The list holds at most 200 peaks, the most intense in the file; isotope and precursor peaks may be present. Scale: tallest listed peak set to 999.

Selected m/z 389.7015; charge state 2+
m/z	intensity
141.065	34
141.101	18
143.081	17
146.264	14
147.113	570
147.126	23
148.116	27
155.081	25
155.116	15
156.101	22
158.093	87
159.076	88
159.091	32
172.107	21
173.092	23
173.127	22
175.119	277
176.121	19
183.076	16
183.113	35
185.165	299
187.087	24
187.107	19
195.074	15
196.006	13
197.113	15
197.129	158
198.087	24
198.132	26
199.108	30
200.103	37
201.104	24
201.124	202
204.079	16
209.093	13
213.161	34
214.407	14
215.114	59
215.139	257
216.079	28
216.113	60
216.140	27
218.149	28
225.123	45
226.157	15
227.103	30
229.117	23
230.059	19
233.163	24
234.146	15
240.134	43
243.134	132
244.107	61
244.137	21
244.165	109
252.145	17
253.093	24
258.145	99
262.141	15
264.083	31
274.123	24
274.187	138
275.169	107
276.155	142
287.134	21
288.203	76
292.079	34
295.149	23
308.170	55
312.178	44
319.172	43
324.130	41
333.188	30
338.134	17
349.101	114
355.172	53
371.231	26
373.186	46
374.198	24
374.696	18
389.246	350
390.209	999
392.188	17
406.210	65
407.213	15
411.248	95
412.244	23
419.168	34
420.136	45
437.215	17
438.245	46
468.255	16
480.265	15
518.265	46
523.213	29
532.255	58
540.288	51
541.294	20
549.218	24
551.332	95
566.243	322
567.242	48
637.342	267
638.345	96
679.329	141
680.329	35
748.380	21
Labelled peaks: 147.11 is y1; 148.12 is y1 13C; 185.17 is a2; 201.12 is y2-NH3; 213.16 is b2; 218.15 is y2; 258.15 is y3-NH3; 275.17 is y3; 349.10 is int(C(+57.02)MG); 355.17 is b3-H2O; 373.19 is b3; 406.21 is y4; 407.21 is y4 13C; 420.14 is int(C(+57.02)MGA); 549.22 is y5-NH3; 566.24 is y5; 567.24 is y5 13C; 679.33 is y6; 680.33 is y6 13C
Match: VIC(+57.02)MGAK (99%)
Elemental formula: C32H59N9O9S2 | Precursor mass error: +0.9 ppm | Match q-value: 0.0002 | Residues the ladder does not order: none

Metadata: Organism of origin: Rattus norvegicus. The sample: strain: Sprague-Dawley; material: liver; treatment: disulfiram; dose: 100 mg/kg body weight; medium: standard diet; time: 12 weeks. Digestion of the proteins employed trypsin. Spectra were recorded on Q Exactive using HCD fragmentation.